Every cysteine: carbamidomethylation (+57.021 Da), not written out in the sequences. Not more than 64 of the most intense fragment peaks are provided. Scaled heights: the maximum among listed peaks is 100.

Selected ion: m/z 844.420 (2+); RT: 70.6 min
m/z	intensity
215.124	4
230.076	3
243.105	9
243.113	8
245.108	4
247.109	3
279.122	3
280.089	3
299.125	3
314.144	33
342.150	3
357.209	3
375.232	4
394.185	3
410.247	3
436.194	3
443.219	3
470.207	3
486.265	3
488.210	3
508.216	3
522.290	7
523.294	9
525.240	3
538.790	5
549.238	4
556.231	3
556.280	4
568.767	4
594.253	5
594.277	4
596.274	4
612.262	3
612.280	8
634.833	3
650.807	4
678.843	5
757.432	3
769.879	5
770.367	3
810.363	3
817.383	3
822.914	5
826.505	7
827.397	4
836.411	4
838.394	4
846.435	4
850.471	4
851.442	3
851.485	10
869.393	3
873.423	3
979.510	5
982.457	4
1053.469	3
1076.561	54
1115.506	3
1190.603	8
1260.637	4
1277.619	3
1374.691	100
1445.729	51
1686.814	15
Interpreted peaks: [(522.290, "y4"), (850.471, "y7 +NTI"), (979.510, "y8 +E"), (1076.561, "y9 +P"), (538.790, "y9^2+"), (1190.603, "y10 +N"), (1277.619, "y11 +S"), (1374.691, "y12 +P"), (1445.729, "y13 +A"), (243.105, "b2 +NQ"), (314.144, "b3 +A"), (612.280, "b6 +PSN"), (1053.469, "b10"), (357.209, "y3-18"), (678.843, "y12-18^2+"), (594.253, "b6-18")]
Assignment: NQAPSNPENTIFDIK
Est. probability: 0.99
Could also be: none
PTMs: none
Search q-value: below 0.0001
Taxon: Schizosaccharomyces pombe
Observed mass: 1686.825 Da
Order not shown by the fragments: N1-Q2, N9-T10, F12-K15

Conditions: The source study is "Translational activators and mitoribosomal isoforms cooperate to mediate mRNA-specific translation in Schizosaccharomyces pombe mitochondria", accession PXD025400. Source organism: Schizosaccharomyces pombe 927. The study identifies translational activators (Cbp7, Cbp8) and partners controlling Cytb and Cox1 synthesis in fission yeast mitochondria. cMyc-tagged Cbp7, Mrh5 and Ppr4 were immunoprecipitated from mitochondrial extracts, with an untagged wild type as control, and co-purifying proteins were identified by LC-MS/MS. Recorded for this sample: material: mitochondria; extract: anti-cMyc immunoprecipitate. Digestion enzyme: trypsin. Measurements were performed with timsTOF Pro as the instrument.